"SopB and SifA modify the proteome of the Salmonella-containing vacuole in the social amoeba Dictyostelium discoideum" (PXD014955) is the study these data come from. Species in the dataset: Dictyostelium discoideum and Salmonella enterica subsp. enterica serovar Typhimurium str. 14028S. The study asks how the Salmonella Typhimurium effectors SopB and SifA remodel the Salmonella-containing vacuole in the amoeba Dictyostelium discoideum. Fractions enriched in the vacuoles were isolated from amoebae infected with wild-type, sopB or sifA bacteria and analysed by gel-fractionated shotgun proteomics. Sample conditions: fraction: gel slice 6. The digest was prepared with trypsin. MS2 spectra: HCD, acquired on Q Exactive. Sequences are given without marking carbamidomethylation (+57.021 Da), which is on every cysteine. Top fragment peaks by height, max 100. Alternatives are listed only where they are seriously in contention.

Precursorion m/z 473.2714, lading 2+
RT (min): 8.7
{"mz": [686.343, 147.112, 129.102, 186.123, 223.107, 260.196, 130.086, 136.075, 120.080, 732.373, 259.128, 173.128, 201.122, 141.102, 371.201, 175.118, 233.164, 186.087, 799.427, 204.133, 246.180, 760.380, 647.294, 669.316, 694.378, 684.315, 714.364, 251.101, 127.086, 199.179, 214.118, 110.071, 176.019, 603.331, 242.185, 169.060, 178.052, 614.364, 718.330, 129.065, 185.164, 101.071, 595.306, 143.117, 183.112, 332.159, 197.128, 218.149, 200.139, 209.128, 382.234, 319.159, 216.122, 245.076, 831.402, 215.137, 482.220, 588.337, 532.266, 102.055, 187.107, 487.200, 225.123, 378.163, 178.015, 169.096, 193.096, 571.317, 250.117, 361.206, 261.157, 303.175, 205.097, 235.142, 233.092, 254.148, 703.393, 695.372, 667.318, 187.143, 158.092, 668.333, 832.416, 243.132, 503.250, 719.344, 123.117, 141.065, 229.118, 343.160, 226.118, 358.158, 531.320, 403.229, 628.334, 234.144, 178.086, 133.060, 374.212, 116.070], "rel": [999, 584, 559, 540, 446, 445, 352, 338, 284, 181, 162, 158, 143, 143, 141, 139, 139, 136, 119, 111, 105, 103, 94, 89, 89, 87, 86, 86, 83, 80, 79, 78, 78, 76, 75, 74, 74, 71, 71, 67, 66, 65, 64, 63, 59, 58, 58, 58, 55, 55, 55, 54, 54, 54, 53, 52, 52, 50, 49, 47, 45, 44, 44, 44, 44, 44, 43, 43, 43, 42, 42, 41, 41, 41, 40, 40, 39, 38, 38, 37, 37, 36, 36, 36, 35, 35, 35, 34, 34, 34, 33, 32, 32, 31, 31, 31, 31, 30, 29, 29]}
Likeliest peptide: RVDLSDLK
Est. probability: 0.85
Chemical formula: C40H72N12O14 | Theoretical neutral mass: 944.5291 Da | Bond coverage: 4 of 7 | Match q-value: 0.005 | From protein: Putative bifunctional amine oxidase DDB_G0291301 (DDB_G0291301, Q54EW2) | Order not shown by the fragments: R1-D3, L4-S5
Fragment matches:
ion	m/z
y1-H2O	129.102
y1-NH3	130.086
y1	147.112
y2-H2O	242.185
y2	260.196
b3	371.201
b5	571.317
b6-H2O	668.333
b6-NH3	669.316
b6	686.343
b7	799.427